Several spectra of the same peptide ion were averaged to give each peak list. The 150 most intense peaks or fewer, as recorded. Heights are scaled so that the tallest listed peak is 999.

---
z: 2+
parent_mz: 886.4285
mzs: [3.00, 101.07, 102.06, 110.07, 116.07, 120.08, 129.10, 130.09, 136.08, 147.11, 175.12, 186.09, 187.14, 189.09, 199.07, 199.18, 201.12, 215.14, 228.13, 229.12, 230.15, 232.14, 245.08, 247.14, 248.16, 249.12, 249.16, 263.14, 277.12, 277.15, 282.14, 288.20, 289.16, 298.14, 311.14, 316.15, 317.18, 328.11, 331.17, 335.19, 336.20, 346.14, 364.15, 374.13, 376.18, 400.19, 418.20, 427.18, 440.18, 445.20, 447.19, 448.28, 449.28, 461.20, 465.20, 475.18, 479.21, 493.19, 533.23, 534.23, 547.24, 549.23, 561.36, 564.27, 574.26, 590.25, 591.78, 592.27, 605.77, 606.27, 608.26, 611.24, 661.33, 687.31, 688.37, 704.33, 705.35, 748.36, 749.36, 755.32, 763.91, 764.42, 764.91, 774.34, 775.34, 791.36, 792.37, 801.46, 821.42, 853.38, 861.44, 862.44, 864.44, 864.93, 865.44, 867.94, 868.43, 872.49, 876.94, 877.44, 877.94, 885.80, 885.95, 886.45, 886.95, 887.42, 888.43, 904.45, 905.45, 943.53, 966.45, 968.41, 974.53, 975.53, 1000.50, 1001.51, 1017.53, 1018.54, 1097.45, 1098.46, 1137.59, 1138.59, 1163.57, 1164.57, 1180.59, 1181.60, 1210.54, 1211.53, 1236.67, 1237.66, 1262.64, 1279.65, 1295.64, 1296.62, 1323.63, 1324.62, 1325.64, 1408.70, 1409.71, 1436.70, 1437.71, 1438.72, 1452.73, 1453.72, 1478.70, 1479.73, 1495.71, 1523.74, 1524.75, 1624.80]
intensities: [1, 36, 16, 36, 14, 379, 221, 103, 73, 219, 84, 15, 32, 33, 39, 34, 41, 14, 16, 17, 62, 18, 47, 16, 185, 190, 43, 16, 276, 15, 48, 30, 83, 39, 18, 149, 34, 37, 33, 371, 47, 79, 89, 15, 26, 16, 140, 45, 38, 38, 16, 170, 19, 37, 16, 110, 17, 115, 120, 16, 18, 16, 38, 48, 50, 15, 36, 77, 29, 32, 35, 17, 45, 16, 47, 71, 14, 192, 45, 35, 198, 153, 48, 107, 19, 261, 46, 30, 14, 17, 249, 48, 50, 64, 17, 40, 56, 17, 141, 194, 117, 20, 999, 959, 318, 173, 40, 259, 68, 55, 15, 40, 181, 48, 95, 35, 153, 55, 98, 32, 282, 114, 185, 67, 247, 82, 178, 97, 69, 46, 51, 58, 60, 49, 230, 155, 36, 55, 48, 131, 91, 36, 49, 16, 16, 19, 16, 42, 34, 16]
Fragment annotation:
immonium E 102.06
immonium F 120.08
immonium Y 136.08
y1 175.12
internal-EV-28 201.12
internal-EV 229.12
y2 232.14
internal-DE 245.08
a2 249.12
internal-YI-28 249.16
internal-VY 263.14
b2 277.12
internal-YI 277.15
y3 289.16
internal-SEV-18 298.14
internal-SEV 316.15
b3-18 346.14
b3 364.15
y4-18 400.19
y4 418.20
a4 465.20
b4-18 475.18
internal-SEVY 479.21
b4 493.19
y5 533.23
y5+i 534.23
a5 564.27
b5-18 574.26
b5 592.27
y6 661.33
b6 755.32
y7-17 774.34
y7-17+i 775.34
y7 791.36
y7+i 792.37
y8 904.45
y8+i 905.45
y9-17 1000.50
y9-17+i 1001.51
y9 1017.53
y9+i 1018.54
y10-17 1163.57
y10-17+i 1164.57
y10 1180.59
y10+i 1181.60
y11-17 1262.64
y11 1279.65
y12 1408.70
y12+i 1409.71
y13-17 1478.70
y13-17+i 1479.73
y13 1495.71
y14 1624.80
Candidate: FESEVYILS[Carbamyl]KDEGGR
How sure: 0.99
Other possibilities: n/a
Molecular formula: C77H118N20O28; Residues whose order the peaks leave open: none

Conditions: The analysed material came from Escherichia coli. Frag. method: HCD.